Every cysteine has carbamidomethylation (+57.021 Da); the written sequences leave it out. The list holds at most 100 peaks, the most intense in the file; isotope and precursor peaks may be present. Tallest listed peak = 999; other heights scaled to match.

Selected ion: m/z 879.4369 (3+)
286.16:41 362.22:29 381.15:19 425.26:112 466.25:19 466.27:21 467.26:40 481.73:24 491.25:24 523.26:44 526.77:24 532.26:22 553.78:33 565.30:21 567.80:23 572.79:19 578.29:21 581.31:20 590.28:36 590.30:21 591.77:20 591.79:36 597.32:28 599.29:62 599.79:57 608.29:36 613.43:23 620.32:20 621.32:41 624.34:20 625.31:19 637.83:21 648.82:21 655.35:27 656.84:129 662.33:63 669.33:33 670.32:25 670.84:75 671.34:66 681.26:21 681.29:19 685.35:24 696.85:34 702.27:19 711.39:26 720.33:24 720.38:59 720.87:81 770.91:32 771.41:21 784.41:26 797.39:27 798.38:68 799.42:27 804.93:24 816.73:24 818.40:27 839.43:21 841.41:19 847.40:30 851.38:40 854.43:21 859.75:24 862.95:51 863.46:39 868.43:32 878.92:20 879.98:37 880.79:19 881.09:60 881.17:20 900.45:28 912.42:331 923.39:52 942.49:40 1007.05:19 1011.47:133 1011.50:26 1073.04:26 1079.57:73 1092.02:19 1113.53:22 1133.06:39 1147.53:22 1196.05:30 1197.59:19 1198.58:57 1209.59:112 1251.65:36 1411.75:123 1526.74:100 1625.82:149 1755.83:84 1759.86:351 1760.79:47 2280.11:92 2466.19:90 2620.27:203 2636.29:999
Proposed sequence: GIWHNENKTFLVWVNEEDHLR (secure)
Error: -1.6 ppm
Matched intensity: 50%
Bonds covered: 11 of 20
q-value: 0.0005
Residues the ladder does not order: G1-I2, H4-N5, E6-N7, K8-L11, E17-D18, H19-R21
Assigned peaks: [(381.15, "internal HNE"), (425.26, "y3"), (481.73, "b8-NH3(2+)"), (523.26, "y4-NH3"), (532.26, "b9-NH3(2+)"), (590.28, "b5-H2O"), (599.29, "y9(2+)"), (599.79, "y9(2+) 13C"), (608.29, "b5"), (648.82, "y10(2+)"), (662.33, "b11-NH3(2+)"), (669.33, "y5"), (670.84, "b11(2+)"), (671.34, "b11(2+) 13C"), (696.85, "y11-NH3(2+)"), (720.38, "b12(2+)"), (798.38, "y6"), (851.38, "b7"), (854.43, "b14-NH3(2+)"), (862.95, "b14(2+)"), (863.46, "b14(2+) 13C"), (912.42, "y7"), (1011.47, "y8"), (1209.59, "b10-H2O"), (1625.82, "b13"), (2280.11, "y18"), (2466.19, "y19"), (2636.29, "parent")]

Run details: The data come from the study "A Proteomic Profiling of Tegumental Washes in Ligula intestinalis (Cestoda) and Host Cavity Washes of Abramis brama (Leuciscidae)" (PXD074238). Proteolysis was carried out with trypsin. MS used: timsTOF Pro.